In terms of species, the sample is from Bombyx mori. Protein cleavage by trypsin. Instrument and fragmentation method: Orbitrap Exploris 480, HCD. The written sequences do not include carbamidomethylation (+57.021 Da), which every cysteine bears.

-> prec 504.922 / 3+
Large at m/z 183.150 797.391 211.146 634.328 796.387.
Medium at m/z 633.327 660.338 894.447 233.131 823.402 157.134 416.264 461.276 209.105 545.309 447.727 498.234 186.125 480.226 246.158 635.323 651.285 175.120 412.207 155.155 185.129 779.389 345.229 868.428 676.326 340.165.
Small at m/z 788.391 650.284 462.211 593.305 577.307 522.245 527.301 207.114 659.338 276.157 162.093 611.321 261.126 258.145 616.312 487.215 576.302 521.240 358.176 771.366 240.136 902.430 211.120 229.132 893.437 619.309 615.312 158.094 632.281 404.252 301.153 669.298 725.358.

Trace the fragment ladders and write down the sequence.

The precursor is at m/z 504.922, its charge is 3+, and its neutral mass is 1511.744 Da.

The y series is read from the C-terminus and starts from water plus a proton (19.018):
y1 175.120: +156.102 = R
y2 246.158: +71.038 = A
y3 345.229: +99.071 = V
y4 416.264: +71.035 = A
y5 545.309: +129.045 = E
y6 660.338: +115.029 = D
y7 788.391: +128.053 = Q
y8 902.430: +114.039 = N
MH+ exceeds the last y ion by 610.32, corresponding to an unassigned stretch

b-ion ladder, read starting at the N-terminus, from a single proton (1.007):
b2 209.105: +208.098 = a gap that could be A + H
b? 498.234: +289.129 = an unassigned stretch
b? 611.321: +113.087 = L/I
b? 725.358: +114.037 = N

What the steps support is [208.098][289.129]LNQDEAVAR; they leave the rest open. Mass does not tell L from I, so L stands for either.

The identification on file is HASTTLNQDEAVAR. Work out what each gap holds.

HA accounts for the 208.098 gap (calc. 208.096).
STT accounts for the 289.129 gap (calc. 289.127).
Peptide mass: 1511.733 Da (calculated).

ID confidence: 0.99
Matched peaks: 158.09 y_1-NH3, 175.12 y_1, 209.11 b_2, 229.13 y_2-NH3, 246.16 y_2, 345.23 y_3, 416.26 y_4, 480.23 b_5-H2O, 498.23 b_5, 527.30 y_5-H2O, 545.31 y_5, 593.31 b_6-H2O, 611.32 b_6, 660.34 y_6, 725.36 b_7, 771.37 y_7-NH3, 788.39 y_7, 902.43 y_8